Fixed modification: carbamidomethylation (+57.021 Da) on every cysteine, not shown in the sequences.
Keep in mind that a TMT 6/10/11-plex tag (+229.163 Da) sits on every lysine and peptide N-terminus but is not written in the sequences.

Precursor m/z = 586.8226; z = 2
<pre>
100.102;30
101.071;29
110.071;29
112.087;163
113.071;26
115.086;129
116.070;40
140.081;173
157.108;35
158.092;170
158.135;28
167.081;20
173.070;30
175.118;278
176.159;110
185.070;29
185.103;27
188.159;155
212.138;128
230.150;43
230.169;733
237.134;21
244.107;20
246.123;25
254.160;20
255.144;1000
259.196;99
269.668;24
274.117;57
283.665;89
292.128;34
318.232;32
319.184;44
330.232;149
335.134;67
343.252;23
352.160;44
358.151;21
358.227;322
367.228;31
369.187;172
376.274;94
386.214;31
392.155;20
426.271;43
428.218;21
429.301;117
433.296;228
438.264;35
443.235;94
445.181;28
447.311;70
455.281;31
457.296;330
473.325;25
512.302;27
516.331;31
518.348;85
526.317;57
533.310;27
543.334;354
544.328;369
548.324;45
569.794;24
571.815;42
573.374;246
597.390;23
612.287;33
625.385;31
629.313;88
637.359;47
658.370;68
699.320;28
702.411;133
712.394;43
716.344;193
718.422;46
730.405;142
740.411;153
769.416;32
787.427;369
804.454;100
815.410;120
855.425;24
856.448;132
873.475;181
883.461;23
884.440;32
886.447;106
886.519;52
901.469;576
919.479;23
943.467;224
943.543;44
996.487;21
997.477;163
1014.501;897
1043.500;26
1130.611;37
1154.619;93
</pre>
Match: GAVSWGNPR
ID confidence: very strong
Modified residues: only the fixed ones; Molecular formula: C49[13C]4H82N15[15N]O14; Error: +0.5 ppm; Bonds covered: 8 of 8; Source protein: Peptidase S1 domain-containing protein (NEMVEDRAFT_v1g83864, A7RJF4); Protein positions: 210-218; Taxon: Nematostella vectensis; Measured neutral mass: 1171.631 Da
Peak identities:
112.087: imm(R-NH3)
157.108: y1-H2O
158.092: y1-NH3
175.118: y1
230.169: cleaved tag
244.107: int. WG
246.123: int. SW-CO
254.160: y2-H2O
255.144: y2-NH3
259.196: a1
274.117: int. SW
330.232: a2
358.151: int. WGN
358.227: b2
369.187: y3-NH3
386.214: y3
429.301: a3
443.235: y4
445.181: int. SWGN
457.296: b3
516.331: a4
526.317: b4-H2O
544.328: b4
612.287: y5-NH3
629.313: y5
699.320: y6-NH3
702.411: a5
712.394: b5-H2O
716.344: y6
730.405: b5
769.416: b6-H2O
787.427: b6
815.410: y7
873.475: a7
883.461: b7-H2O
884.440: b7-NH3
886.447: y8
901.469: b7

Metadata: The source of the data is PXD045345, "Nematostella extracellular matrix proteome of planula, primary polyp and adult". The analysed material came from Nematostella vectensis. Conditions of this sample: material: decellularized mesoglea (extracellular matrix). Proteolysis was carried out with trypsin. Mass spectrometer used: Q Exactive.